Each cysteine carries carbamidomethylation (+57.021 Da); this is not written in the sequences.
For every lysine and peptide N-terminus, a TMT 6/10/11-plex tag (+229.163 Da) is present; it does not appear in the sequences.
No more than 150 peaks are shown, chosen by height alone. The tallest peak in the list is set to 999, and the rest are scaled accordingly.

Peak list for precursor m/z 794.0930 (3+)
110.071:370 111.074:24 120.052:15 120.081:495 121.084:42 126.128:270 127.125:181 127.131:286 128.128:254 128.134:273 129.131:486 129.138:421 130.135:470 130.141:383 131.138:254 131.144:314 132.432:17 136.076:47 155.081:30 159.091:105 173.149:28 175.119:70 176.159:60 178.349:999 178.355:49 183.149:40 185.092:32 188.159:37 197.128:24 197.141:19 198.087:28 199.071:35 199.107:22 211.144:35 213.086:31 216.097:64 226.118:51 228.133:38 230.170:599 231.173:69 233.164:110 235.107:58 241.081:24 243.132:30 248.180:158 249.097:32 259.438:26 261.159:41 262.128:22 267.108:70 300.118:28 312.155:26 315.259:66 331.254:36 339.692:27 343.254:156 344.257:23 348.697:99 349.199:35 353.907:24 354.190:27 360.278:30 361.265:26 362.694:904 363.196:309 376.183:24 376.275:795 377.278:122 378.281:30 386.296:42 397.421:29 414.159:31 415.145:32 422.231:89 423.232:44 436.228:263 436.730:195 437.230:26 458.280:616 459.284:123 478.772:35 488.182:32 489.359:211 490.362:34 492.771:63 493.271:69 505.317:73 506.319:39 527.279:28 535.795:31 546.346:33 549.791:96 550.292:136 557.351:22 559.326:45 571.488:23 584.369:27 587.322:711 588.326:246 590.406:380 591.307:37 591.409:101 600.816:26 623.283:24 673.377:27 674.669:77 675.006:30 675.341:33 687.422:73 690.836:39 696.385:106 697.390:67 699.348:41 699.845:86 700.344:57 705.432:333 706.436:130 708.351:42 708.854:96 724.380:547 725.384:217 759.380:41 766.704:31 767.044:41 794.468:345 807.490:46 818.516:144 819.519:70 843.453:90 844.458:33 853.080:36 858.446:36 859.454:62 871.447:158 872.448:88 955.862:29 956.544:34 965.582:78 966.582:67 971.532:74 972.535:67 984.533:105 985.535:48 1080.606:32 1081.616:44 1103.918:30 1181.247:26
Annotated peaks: 376.275 (y1), 489.359 (y2), 590.406 (y3), 705.432 (y4), 818.516 (y5), 965.582 (y6), 1080.606 (y7), 343.254 (b1), 458.280 (b2), 587.322 (b3), 724.380 (b4), 362.694 (b4^2+), 871.447 (b5), 436.228 (b5^2+), 984.533 (b6), 492.771 (b6^2+), 549.791 (b7^2+), 708.351 (b10^2+), 687.422 (y4-H2O), 591.307 (b8-H2O^2+), 699.348 (b10-H2O^2+), 699.845 (b10-NH3^2+), 315.259 (a1), 559.326 (a3), 696.385 (a4), 843.453 (a5), 956.544 (a6), 198.087 (int(NT-H2O)), 216.097 (int(NT)), 228.133 (int(LN)), 233.164 (int(FL-CO)), 249.097 (int(EH-H2O)), 261.159 (int(FL)), 267.108 (int(EH)), 376.183 (int(DFL)), 110.071 (H immonium), 120.081 (F immonium), 230.170 (whole tag), 126.128 (reporter ion), 127.125 (reporter ion), 127.131 (reporter ion), 128.128 (reporter ion), 128.134 (reporter ion), 129.131 (reporter ion), 129.138 (reporter ion), 130.135 (reporter ion), 130.141 (reporter ion), 131.138 (reporter ion), 131.144 (reporter ion), 111.074 (H immonium M+1), 121.084 (F immonium M+1), 231.173 (whole tag M+1), 344.257 (b1 M+1), 363.196 (b4^2+ M+1), 377.278 (y1 M+1), 378.281 (y1 M+2), 436.730 (b5^2+ M+1), 437.230 (b5^2+ M+2), 459.284 (b2 M+1), 490.362 (y2 M+1), 493.271 (b6^2+ M+1), 588.326 (b3 M+1), 591.409 (y3 M+1), 697.390 (a4 M+1), 700.344 (b10-NH3^2+ M+1), 706.436 (y4 M+1), 725.384 (b4 M+1), 819.519 (y5 M+1), 844.458 (a5 M+1), 872.448 (b5 M+1), 966.582 (y6 M+1), 985.535 (b6 M+1)
Candidate: LN[Deamidated]EHFLNTTDFLDTIK (0.99)
Modified residues: deamidation on N2
Formula: C103[13C]8H172N22[15N]2O33
Theoretical neutral mass: 2379.2728 Da
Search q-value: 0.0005
Observed mass: 2379.257 Da
Order not fixed by the main ion series: none

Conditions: Organisms in this study: Homo sapiens and Mus musculus. Cryo-pulverized tumors lysed in 8M urea, LysC/trypsin digested, TMT11 labelled, high-pH RP fractionated (96 to 25 fractions); Fe-NTA phosphopeptide enrichment; Easy-nLC 1200 with Orbitrap Fusion Lumos, HCD. Recorded for this sample: material: patient-derived xenograft tumor; clinical group: ER-positive breast cancer; fraction: 05. The protein sample was treated with trypsin for digestion. Method used for fragmentation: HCD.